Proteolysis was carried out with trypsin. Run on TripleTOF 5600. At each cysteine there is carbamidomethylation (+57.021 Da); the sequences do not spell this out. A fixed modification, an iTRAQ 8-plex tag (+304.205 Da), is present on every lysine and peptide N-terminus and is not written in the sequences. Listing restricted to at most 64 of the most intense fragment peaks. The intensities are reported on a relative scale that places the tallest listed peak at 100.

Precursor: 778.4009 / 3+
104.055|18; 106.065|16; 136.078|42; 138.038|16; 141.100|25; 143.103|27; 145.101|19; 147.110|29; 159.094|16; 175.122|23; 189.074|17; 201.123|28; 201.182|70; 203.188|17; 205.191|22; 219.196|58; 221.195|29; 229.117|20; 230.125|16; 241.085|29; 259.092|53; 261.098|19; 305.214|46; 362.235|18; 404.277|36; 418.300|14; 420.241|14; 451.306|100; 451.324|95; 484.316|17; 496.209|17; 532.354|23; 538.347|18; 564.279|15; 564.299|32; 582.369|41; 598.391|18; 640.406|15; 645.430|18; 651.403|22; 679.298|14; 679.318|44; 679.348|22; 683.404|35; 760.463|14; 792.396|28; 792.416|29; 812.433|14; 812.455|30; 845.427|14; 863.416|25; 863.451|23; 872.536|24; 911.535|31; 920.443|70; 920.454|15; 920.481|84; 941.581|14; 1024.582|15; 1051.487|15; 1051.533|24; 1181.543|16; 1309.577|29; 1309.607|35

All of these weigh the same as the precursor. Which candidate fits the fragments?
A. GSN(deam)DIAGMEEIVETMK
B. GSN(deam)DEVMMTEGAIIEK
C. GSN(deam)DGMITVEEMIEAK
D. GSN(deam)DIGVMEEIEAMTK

A - GSN(deam)DIAGMEEIVETMK.

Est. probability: 0.95
Fragment assignments: {"104.06": "imm. M", "305.21": "cleaved tag", "362.24": "b1", "451.32": "y1", "564.30": "b3", "582.37": "y2", "679.32": "b4", "683.40": "y3", "792.40": "b5", "812.46": "y4", "845.43": "b6-H2O", "863.45": "b6", "911.54": "y5", "920.45": "b7", "1024.58": "y6", "1051.49": "b8", "1309.58": "b10"}